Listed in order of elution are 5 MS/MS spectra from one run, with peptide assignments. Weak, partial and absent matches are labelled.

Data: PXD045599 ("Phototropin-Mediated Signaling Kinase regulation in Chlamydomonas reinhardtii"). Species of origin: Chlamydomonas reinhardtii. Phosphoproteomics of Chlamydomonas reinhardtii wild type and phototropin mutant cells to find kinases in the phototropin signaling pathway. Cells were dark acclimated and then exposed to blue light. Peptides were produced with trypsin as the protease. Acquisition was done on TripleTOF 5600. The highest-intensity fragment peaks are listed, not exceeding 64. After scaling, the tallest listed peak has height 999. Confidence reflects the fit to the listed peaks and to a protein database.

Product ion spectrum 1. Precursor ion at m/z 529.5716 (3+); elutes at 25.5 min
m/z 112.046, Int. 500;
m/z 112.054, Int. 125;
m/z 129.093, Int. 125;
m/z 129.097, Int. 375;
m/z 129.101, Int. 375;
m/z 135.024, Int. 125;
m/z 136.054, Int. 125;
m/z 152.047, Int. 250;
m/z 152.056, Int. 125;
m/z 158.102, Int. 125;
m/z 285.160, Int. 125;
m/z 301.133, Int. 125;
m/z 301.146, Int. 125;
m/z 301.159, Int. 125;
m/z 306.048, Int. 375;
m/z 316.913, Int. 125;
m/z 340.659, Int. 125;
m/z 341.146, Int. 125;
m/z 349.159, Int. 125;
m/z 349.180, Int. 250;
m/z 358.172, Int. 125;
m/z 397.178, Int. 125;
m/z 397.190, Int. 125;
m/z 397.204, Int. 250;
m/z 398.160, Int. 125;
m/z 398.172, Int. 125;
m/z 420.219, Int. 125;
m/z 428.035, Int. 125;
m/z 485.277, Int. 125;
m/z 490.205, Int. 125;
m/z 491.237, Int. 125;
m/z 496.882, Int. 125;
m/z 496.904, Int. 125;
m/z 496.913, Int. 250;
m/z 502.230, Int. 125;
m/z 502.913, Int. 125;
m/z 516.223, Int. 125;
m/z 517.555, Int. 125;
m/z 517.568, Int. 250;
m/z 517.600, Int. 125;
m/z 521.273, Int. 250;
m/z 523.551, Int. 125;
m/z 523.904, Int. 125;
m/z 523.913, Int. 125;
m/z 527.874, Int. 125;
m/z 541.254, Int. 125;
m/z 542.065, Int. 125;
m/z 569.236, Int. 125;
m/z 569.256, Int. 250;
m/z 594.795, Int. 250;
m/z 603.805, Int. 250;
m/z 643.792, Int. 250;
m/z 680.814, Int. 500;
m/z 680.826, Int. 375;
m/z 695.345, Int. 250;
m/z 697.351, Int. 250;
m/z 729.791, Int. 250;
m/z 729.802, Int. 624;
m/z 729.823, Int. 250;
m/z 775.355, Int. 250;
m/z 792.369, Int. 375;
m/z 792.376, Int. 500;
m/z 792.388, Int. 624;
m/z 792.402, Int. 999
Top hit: KGDGGGRS[Phospho]PSSTTSGR
Match probability: 98%
Elemental formula: C57H100N23O28P
Calculated mass: 1585.6846 Da
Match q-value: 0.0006
Organism: Chlamydomonas reinhardtii
Assignments:
m/z 112.046, Int. 500 <?>;
m/z 112.054, Int. 125 <?>;
m/z 129.093, Int. 125 <?>;
m/z 129.097, Int. 375 <?>;
m/z 129.101, Int. 375 <?>;
m/z 135.024, Int. 125 <?>;
m/z 136.054, Int. 125 <?>;
m/z 152.047, Int. 250 <?>;
m/z 152.056, Int. 125 <?>;
m/z 158.102, Int. 125 <?>;
m/z 285.160, Int. 125 <?>;
m/z 301.133, Int. 125 <?>;
m/z 301.146, Int. 125 <b3>;
m/z 301.159, Int. 125 <y3-18>;
m/z 306.048, Int. 375 <?>;
m/z 316.913, Int. 125 <?>;
m/z 340.659, Int. 125 <?>;
m/z 341.146, Int. 125 <b4-17>;
m/z 349.159, Int. 125 <?>;
m/z 349.180, Int. 250 <?>;
m/z 358.172, Int. 125 <b4>;
m/z 397.178, Int. 125 <b5-18>;
m/z 397.190, Int. 125 <?>;
m/z 397.204, Int. 250 <?>;
m/z 398.160, Int. 125 <b8^2>;
m/z 398.172, Int. 125 <b5-17>;
m/z 420.219, Int. 125 <y4>;
m/z 428.035, Int. 125 <?>;
m/z 485.277, Int. 125 <?>;
m/z 490.205, Int. 125 <b10^2>;
m/z 491.237, Int. 125 <?>;
m/z 496.882, Int. 125 <?>;
m/z 496.904, Int. 125 <?>;
m/z 496.913, Int. 250 <precursor-98^3>;
m/z 502.230, Int. 125 <?>;
m/z 502.913, Int. 125 <?>;
m/z 516.223, Int. 125 <?>;
m/z 517.555, Int. 125 <?>;
m/z 517.568, Int. 250 <?>;
m/z 517.600, Int. 125 <?>;
m/z 521.273, Int. 250 <y5>;
m/z 523.551, Int. 125 <?>;
m/z 523.904, Int. 125 <precursor-17^3>;
m/z 523.913, Int. 125 <?>;
m/z 527.874, Int. 125 <?>;
m/z 541.254, Int. 125 <?>;
m/z 542.065, Int. 125 <?>;
m/z 569.236, Int. 125 <?>;
m/z 569.256, Int. 250 <?>;
m/z 594.795, Int. 250 <y13-98^2>;
m/z 603.805, Int. 250 <?>;
m/z 643.792, Int. 250 <?>;
m/z 680.814, Int. 500 <y15-98^2>;
m/z 680.826, Int. 375 <?>;
m/z 695.345, Int. 250 <y7>;
m/z 697.351, Int. 250 <?>;
m/z 729.791, Int. 250 <?>;
m/z 729.802, Int. 624 <y15^2>;
m/z 729.823, Int. 250 <?>;
m/z 775.355, Int. 250 <y8-17>;
m/z 792.369, Int. 375 <?>;
m/z 792.376, Int. 500 <?>;
m/z 792.388, Int. 624 <y8>;
m/z 792.402, Int. 999 <?>

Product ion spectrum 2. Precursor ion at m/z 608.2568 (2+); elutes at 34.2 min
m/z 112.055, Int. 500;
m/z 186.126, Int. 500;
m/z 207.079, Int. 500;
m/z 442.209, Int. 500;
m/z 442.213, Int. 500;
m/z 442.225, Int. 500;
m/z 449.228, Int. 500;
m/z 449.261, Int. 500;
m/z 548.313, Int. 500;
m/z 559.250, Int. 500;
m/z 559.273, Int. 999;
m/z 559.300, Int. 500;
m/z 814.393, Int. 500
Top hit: AYS[Phospho]HEVTSGGK
Match probability: 80%
Runners-up: AY[Phospho]SHEVTSGGK (5%)
The site of the modification is ambiguous.
Organism: Chlamydomonas reinhardtii
Assignments, taking the likeliest candidate:
m/z 112.055, Int. 500 <?>;
m/z 186.126, Int. 500 <?>;
m/z 207.079, Int. 500 <?>;
m/z 442.209, Int. 500 <?>;
m/z 442.213, Int. 500 <y9-98^2>;
m/z 442.225, Int. 500 <?>;
m/z 449.228, Int. 500 <y5>;
m/z 449.261, Int. 500 <?>;
m/z 548.313, Int. 500 <y6>;
m/z 559.250, Int. 500 <?>;
m/z 559.273, Int. 999 <precursor-98^2>;
m/z 559.300, Int. 500 <?>;
m/z 814.393, Int. 500 <y8>

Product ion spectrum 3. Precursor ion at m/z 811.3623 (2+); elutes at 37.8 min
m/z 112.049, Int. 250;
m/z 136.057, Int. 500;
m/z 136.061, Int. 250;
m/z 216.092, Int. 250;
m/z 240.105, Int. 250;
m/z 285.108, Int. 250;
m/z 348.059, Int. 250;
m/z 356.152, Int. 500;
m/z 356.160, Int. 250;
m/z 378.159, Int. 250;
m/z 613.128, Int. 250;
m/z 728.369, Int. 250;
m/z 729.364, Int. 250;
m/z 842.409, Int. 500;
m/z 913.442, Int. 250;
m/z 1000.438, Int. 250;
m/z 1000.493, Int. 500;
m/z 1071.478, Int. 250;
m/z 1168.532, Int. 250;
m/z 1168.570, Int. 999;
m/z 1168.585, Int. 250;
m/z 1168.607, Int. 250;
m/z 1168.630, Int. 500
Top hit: T[Phospho]NSAPASANPAQEGAR
Match probability: 60%
Runners-up: TNS[Phospho]APASANPAQEGAR (25%)
The site of the modification is ambiguous.
Organism: Chlamydomonas reinhardtii
Assignments, taking the likeliest candidate:
m/z 112.049, Int. 250 <?>;
m/z 136.057, Int. 500 <?>;
m/z 136.061, Int. 250 <?>;
m/z 216.092, Int. 250 <?>;
m/z 240.105, Int. 250 <?>;
m/z 285.108, Int. 250 <?>;
m/z 348.059, Int. 250 <?>;
m/z 356.152, Int. 500 <?>;
m/z 356.160, Int. 250 <b4-98>;
m/z 378.159, Int. 250 <?>;
m/z 613.128, Int. 250 <?>;
m/z 728.369, Int. 250 <y7>;
m/z 729.364, Int. 250 <?>;
m/z 842.409, Int. 500 <y8>;
m/z 913.442, Int. 250 <y9>;
m/z 1000.438, Int. 250 <?>;
m/z 1000.493, Int. 500 <y10>;
m/z 1071.478, Int. 250 <?>;
m/z 1168.532, Int. 250 <?>;
m/z 1168.570, Int. 999 <y12>;
m/z 1168.585, Int. 250 <?>;
m/z 1168.607, Int. 250 <?>;
m/z 1168.630, Int. 500 <?>

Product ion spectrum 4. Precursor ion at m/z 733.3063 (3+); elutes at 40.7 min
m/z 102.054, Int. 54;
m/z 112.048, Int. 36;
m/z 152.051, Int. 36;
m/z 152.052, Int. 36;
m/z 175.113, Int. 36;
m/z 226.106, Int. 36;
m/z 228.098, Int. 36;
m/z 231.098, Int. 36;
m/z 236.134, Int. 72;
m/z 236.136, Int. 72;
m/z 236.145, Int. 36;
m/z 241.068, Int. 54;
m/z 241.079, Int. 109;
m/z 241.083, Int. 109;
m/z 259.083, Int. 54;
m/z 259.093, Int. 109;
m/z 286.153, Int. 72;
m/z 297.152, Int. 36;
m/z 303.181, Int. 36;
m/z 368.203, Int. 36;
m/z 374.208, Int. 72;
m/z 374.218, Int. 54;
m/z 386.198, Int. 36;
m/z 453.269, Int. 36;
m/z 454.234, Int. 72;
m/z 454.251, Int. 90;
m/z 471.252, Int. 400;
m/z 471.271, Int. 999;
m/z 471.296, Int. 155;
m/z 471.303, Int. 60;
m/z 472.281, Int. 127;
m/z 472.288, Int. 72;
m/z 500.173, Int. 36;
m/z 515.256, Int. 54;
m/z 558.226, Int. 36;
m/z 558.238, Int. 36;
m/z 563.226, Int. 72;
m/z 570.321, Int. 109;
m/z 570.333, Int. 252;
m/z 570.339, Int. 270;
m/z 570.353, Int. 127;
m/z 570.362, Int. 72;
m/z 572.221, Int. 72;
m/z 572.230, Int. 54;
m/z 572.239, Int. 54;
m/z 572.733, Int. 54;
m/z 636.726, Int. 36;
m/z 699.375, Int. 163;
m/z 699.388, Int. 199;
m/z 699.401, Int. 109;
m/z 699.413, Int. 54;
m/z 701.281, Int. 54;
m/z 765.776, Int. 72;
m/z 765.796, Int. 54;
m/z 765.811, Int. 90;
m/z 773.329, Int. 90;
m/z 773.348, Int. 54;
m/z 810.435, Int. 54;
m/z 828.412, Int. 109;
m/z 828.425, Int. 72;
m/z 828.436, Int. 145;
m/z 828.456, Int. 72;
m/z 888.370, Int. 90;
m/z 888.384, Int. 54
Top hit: KGAEEEEDGS[Phospho]EEEEVPAQR
Match probability: 99%
Elemental formula: C84H133N24O43P
Calculated mass: 2196.8696 Da
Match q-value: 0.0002
Organism: Chlamydomonas reinhardtii
Assignments:
m/z 102.054, Int. 54 <immonium E>;
m/z 112.048, Int. 36 <?>;
m/z 152.051, Int. 36 <?>;
m/z 152.052, Int. 36 <?>;
m/z 175.113, Int. 36 <?>;
m/z 226.106, Int. 36 <?>;
m/z 228.098, Int. 36 <?>;
m/z 231.098, Int. 36 <?>;
m/z 236.134, Int. 72 <?>;
m/z 236.136, Int. 72 <y4^2>;
m/z 236.145, Int. 36 <?>;
m/z 241.068, Int. 54 <?>;
m/z 241.079, Int. 109 <?>;
m/z 241.083, Int. 109 <?>;
m/z 259.083, Int. 54 <?>;
m/z 259.093, Int. 109 <?>;
m/z 286.153, Int. 72 <y2-17>;
m/z 297.152, Int. 36 <?>;
m/z 303.181, Int. 36 <y2>;
m/z 368.203, Int. 36 <?>;
m/z 374.208, Int. 72 <?>;
m/z 374.218, Int. 54 <y3>;
m/z 386.198, Int. 36 <b4>;
m/z 453.269, Int. 36 <?>;
m/z 454.234, Int. 72 <y4-17>;
m/z 454.251, Int. 90 <?>;
m/z 471.252, Int. 400 <?>;
m/z 471.271, Int. 999 <y4>;
m/z 471.296, Int. 155 <?>;
m/z 471.303, Int. 60 <?>;
m/z 472.281, Int. 127 <?>;
m/z 472.288, Int. 72 <?>;
m/z 500.173, Int. 36 <?>;
m/z 515.256, Int. 54 <?>;
m/z 558.226, Int. 36 <?>;
m/z 558.238, Int. 36 <?>;
m/z 563.226, Int. 72 <?>;
m/z 570.321, Int. 109 <?>;
m/z 570.333, Int. 252 <y5>;
m/z 570.339, Int. 270 <?>;
m/z 570.353, Int. 127 <?>;
m/z 570.362, Int. 72 <?>;
m/z 572.221, Int. 72 <b11-98^2>;
m/z 572.230, Int. 54 <?>;
m/z 572.239, Int. 54 <?>;
m/z 572.733, Int. 54 <?>;
m/z 636.726, Int. 36 <?>;
m/z 699.375, Int. 163 <y6>;
m/z 699.388, Int. 199 <?>;
m/z 699.401, Int. 109 <?>;
m/z 699.413, Int. 54 <?>;
m/z 701.281, Int. 54 <b13-98^2>;
m/z 765.776, Int. 72 <?>;
m/z 765.796, Int. 54 <b14-98^2>;
m/z 765.811, Int. 90 <?>;
m/z 773.329, Int. 90 <b7>;
m/z 773.348, Int. 54 <?>;
m/z 810.435, Int. 54 <?>;
m/z 828.412, Int. 109 <?>;
m/z 828.425, Int. 72 <y7>;
m/z 828.436, Int. 145 <?>;
m/z 828.456, Int. 72 <?>;
m/z 888.370, Int. 90 <b8>;
m/z 888.384, Int. 54 <?>

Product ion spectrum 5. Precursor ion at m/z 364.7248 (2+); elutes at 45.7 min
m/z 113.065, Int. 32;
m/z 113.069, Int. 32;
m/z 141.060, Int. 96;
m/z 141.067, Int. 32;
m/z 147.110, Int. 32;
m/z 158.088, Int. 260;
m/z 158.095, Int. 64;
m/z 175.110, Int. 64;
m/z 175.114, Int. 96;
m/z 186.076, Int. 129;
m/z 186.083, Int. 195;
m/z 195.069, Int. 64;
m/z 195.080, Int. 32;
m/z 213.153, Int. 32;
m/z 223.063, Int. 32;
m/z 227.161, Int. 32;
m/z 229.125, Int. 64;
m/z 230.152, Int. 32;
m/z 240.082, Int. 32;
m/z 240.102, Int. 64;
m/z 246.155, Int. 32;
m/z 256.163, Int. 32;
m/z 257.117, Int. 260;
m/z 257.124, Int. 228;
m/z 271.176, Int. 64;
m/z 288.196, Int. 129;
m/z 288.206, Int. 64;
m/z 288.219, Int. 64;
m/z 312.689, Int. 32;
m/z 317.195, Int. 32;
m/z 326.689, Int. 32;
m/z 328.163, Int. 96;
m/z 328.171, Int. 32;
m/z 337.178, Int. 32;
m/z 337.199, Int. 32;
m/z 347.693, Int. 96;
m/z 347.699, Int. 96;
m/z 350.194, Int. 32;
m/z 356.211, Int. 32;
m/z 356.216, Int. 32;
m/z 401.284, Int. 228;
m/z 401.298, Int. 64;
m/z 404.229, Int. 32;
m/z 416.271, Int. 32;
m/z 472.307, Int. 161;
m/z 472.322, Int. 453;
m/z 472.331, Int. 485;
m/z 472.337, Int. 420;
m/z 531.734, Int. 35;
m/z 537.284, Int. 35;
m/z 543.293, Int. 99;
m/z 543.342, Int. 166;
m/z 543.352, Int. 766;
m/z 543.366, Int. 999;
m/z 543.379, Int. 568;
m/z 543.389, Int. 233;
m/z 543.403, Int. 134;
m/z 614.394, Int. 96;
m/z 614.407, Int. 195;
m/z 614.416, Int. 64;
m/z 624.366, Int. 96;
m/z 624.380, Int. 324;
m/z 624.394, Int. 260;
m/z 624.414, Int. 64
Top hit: NAAAILR
Match probability: 95%
Elemental formula: C31H57N11O9
Calculated mass: 727.4341 Da
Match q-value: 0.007
Assignments:
m/z 113.065, Int. 32 <?>;
m/z 113.069, Int. 32 <?>;
m/z 141.060, Int. 96 <?>;
m/z 141.067, Int. 32 <?>;
m/z 147.110, Int. 32 <?>;
m/z 158.088, Int. 260 <?>;
m/z 158.095, Int. 64 <a2>;
m/z 175.110, Int. 64 <?>;
m/z 175.114, Int. 96 <?>;
m/z 186.076, Int. 129 <?>;
m/z 186.083, Int. 195 <?>;
m/z 195.069, Int. 64 <?>;
m/z 195.080, Int. 32 <?>;
m/z 213.153, Int. 32 <?>;
m/z 223.063, Int. 32 <?>;
m/z 227.161, Int. 32 <?>;
m/z 229.125, Int. 64 <a3>;
m/z 230.152, Int. 32 <?>;
m/z 240.082, Int. 32 <?>;
m/z 240.102, Int. 64 <b3-17>;
m/z 246.155, Int. 32 <?>;
m/z 256.163, Int. 32 <internal AAI>;
m/z 257.117, Int. 260 <?>;
m/z 257.124, Int. 228 <b3>;
m/z 271.176, Int. 64 <y2-17>;
m/z 288.196, Int. 129 <?>;
m/z 288.206, Int. 64 <y2>;
m/z 288.219, Int. 64 <?>;
m/z 312.689, Int. 32 <?>;
m/z 317.195, Int. 32 <?>;
m/z 326.689, Int. 32 <?>;
m/z 328.163, Int. 96 <b4>;
m/z 328.171, Int. 32 <?>;
m/z 337.178, Int. 32 <?>;
m/z 337.199, Int. 32 <?>;
m/z 347.693, Int. 96 <?>;
m/z 347.699, Int. 96 <?>;
m/z 350.194, Int. 32 <?>;
m/z 356.211, Int. 32 <precursor-17^2>;
m/z 356.216, Int. 32 <?>;
m/z 401.284, Int. 228 <y3>;
m/z 401.298, Int. 64 <?>;
m/z 404.229, Int. 32 <?>;
m/z 416.271, Int. 32 <?>;
m/z 472.307, Int. 161 <?>;
m/z 472.322, Int. 453 <y4>;
m/z 472.331, Int. 485 <?>;
m/z 472.337, Int. 420 <?>;
m/z 531.734, Int. 35 <?>;
m/z 537.284, Int. 35 <?>;
m/z 543.293, Int. 99 <?>;
m/z 543.342, Int. 166 <?>;
m/z 543.352, Int. 766 <?>;
m/z 543.366, Int. 999 <y5>;
m/z 543.379, Int. 568 <?>;
m/z 543.389, Int. 233 <?>;
m/z 543.403, Int. 134 <?>;
m/z 614.394, Int. 96 <y6>;
m/z 614.407, Int. 195 <?>;
m/z 614.416, Int. 64 <?>;
m/z 624.366, Int. 96 <?>;
m/z 624.380, Int. 324 <?>;
m/z 624.394, Int. 260 <?>;
m/z 624.414, Int. 64 <?>